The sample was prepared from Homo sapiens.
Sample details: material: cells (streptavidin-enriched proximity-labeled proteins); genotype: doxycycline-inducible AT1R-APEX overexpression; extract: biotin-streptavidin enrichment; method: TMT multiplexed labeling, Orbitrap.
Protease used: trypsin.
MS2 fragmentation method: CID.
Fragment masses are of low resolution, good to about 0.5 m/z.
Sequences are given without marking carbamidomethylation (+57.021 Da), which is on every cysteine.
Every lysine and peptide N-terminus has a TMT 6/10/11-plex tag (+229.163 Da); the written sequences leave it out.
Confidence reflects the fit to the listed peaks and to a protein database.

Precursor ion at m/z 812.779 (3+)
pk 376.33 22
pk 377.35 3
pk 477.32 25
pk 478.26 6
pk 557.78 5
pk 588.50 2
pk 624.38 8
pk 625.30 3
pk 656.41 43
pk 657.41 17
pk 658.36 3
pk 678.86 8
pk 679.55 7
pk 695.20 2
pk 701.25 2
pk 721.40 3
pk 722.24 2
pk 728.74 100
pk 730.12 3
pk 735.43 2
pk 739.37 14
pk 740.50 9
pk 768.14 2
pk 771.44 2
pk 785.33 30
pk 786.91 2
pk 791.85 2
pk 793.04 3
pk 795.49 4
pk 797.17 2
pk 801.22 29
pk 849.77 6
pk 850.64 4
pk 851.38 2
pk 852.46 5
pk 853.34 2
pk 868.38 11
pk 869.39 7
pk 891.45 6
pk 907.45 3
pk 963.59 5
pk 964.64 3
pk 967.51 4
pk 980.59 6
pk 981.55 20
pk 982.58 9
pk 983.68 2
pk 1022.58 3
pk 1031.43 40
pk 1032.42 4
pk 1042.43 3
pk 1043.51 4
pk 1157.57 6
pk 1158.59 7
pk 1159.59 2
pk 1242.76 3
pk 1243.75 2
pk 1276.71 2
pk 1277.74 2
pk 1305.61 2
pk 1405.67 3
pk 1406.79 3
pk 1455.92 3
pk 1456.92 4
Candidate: PETVPVDFQNVLEDFTK
ID confidence: high, 90%
Modified residues: only the fixed ones | Elemental formula: C106[13C]8H176N22[15N]2O34 | Backbone bonds with an ion: 12 of 16 | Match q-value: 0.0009 | Protein's organism: Homo sapiens
What each peak is: b11++ at 728.74, b4+ at 656.41, b16++ at 1031.43, b12++ at 785.33, y2+ at 477.32, y1+ at 376.33, y6+ at 981.55, b4+ 13C at 657.41, y4+ at 739.37, y5+ at 868.38, y6+ 13C at 982.58, y3+ at 624.38, b10++ at 678.86, y5+ 13C at 869.39, b15++ at 980.59, y2+ 13C at 478.26, b6+ at 852.46, y6-H2O+ at 963.59, b8++ at 557.78, b7+ at 967.51, y1+ 13C at 377.35, y11++ at 793.04, y6-H2O+ 13C at 964.64, y4-H2O+ at 721.40, y3+ 13C at 625.30, b9+ at 1242.76, b6+ 13C at 853.34, y5-NH3+ at 851.38, b9+ 13C at 1243.75, b5-H2O+ at 735.43